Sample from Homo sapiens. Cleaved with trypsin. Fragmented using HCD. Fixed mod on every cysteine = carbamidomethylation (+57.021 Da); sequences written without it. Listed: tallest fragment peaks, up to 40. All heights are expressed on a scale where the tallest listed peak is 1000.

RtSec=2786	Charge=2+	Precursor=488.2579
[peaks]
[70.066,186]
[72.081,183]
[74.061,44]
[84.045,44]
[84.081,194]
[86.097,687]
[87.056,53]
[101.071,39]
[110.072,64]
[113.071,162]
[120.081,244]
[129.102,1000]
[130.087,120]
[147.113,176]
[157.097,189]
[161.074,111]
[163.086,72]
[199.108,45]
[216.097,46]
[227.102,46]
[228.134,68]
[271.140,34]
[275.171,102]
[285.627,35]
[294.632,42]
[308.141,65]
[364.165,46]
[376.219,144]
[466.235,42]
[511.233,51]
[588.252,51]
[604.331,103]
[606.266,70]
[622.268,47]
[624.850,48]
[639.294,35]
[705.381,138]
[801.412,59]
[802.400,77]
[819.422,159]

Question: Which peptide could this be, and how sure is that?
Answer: [+43.0058]-INTDITGAK
ID confidence: firm, 99%

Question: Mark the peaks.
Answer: {"147.113": "y1+", "275.171": "y3+", "376.219": "y4+", "604.331": "y6+", "705.381": "y7+", "819.422": "y8+", "157.097": "b1+", "271.140": "b2+", "130.087": "y1-NH3+", "801.412": "y8-H2O+", "802.400": "y8-NH3+", "129.102": "a1+", "216.097": "internal NT", "74.061": "T immonium", "84.081": "K-NH3 immonium", "86.097": "L/I immonium", "87.056": "N immonium"}